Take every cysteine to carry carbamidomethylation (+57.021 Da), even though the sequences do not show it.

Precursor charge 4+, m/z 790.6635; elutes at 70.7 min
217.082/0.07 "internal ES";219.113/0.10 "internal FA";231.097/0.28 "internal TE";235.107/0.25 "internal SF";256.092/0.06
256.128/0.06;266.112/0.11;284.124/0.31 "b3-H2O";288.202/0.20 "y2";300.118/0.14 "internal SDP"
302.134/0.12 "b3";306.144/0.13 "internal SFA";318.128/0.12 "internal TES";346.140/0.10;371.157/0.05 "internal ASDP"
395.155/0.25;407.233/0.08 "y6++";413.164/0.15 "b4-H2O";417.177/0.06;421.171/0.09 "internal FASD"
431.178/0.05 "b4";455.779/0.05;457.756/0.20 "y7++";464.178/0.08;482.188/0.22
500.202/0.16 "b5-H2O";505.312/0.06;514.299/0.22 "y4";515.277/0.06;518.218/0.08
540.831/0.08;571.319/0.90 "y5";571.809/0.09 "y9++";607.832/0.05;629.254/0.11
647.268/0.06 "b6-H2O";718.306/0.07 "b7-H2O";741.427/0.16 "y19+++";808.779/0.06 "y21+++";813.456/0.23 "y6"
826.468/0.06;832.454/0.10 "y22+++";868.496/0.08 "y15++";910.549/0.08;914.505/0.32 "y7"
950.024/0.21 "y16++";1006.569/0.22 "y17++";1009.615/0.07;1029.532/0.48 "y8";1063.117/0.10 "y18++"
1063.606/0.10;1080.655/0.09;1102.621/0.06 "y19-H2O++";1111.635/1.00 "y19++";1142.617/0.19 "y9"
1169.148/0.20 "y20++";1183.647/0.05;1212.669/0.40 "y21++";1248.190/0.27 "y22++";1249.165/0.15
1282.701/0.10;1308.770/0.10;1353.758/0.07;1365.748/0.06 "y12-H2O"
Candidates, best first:
1. EATESFASDPILYRPVAVALDTK(gg)GPEIR - almost certain
Modified residues: a diglycine remnant of ubiquitin on K23
Molecular formula: C140H223N37O46
Calculated monoisotopic mass: 3158.6248 Da
Precursor error: +0.0 ppm
Explained intensity: 78%
Backbone bonds with an ion: 17 of 27
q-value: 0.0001
Taxon: Mus musculus
Precursor neutral mass: 3158.625 Da

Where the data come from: This one is from Mus musculus. Conditions of this sample: material: macrophages; treatment: interleukin-4; extract: K-ε-GG ubiquitin remnant peptide enrichment. The digesting enzyme was trypsin. The instrument in this experiment was Q Exactive; ions were fragmented by HCD.